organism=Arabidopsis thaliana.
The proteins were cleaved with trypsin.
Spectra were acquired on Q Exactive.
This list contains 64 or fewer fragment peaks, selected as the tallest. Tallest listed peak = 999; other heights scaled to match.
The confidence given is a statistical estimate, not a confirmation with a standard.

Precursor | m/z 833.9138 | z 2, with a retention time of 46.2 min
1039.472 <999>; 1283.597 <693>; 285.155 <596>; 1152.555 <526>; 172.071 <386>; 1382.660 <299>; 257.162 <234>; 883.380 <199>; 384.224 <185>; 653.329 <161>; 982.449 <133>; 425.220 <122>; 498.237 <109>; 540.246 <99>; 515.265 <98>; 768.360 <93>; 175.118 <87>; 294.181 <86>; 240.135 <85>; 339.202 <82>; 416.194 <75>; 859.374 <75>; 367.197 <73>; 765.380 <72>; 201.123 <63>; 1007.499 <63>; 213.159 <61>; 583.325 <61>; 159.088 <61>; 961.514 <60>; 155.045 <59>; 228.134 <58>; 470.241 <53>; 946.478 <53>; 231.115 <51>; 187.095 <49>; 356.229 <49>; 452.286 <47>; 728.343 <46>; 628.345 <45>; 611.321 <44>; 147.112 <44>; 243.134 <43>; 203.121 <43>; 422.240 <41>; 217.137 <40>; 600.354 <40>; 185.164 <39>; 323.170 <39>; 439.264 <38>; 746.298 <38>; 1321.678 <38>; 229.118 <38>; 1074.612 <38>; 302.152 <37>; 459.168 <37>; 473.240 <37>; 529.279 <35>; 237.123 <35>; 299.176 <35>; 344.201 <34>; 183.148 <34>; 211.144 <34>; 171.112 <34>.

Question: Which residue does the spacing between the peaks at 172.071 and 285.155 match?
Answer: They sit 113.084 apart, and that matches leucine or isoleucine (L/I) (residue mass 113.084).

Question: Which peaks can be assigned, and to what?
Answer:
- y1, 147.112
- b2-NH3, 155.045
- internal LG, 171.112
- b2, 172.071
- internal IV-CO, 185.164
- internal DL-CO, 201.123
- internal VM-CO, 203.121
- internal IV, 213.159
- internal NI, 228.134
- internal DL, 229.118
- internal VM, 231.115
- a3, 257.162
- b3, 285.155
- y2, 294.181
- internal MLG, 302.152
- internal IVM, 344.201
- a4, 356.229
- b4-NH3, 367.197
- b4, 384.224
- y3, 425.220
- internal DDLD, 459.168
- b5-NH3, 498.237
- b5, 515.265
- y4, 540.246
- a6, 600.354
- b6-NH3, 611.321
- b6, 628.345
- y5, 653.329
- y6, 768.360
- y7, 883.380
- y8, 982.449
- y9, 1039.472
- y10, 1152.555
- y11, 1283.597
- y12, 1382.660

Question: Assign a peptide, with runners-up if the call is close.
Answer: GNIVMLGVDDLDMFK [99%]